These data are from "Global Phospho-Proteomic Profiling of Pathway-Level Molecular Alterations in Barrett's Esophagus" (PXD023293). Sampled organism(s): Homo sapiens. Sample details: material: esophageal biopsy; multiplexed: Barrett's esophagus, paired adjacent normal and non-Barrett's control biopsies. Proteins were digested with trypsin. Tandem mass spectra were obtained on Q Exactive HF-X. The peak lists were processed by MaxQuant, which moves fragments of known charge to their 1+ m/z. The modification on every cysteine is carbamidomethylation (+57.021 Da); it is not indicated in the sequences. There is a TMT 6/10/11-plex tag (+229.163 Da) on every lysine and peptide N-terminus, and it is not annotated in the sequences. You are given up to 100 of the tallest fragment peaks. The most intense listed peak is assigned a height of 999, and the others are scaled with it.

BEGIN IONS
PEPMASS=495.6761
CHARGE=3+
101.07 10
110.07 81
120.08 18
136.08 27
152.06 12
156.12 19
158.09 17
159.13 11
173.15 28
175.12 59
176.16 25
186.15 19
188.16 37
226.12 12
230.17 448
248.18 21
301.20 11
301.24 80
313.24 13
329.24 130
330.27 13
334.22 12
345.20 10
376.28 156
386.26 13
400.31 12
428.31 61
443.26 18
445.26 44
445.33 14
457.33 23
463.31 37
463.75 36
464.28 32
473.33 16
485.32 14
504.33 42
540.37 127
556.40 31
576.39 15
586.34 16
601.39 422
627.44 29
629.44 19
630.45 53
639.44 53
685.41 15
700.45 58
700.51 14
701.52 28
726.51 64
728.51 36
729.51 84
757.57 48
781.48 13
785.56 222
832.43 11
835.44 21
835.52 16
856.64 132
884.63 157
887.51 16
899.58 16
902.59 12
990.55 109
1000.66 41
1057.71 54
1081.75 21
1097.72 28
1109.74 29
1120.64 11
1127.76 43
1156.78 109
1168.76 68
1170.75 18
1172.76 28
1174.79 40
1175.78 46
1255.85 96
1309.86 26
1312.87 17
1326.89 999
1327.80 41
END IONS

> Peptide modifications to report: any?
No, nothing to report.

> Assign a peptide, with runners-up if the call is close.
1. VVKVPQK (0.99)

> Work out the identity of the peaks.
376.28: y1, 504.33: y2, 601.39: y3, 301.20: y3^2+, 700.45: y4, 1057.71: y5, 1156.78: y6, 329.24: b1, 428.31: b2, 785.56: b3, 884.63: b4, 1109.74: b6, 301.24: a1, 400.31: a2, 757.57: a3, 856.64: a4, 1081.75: a6, 556.40: int. VKV, 101.07: immonium Q, 230.17: cleaved tag

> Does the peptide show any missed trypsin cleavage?
1 found, after K3.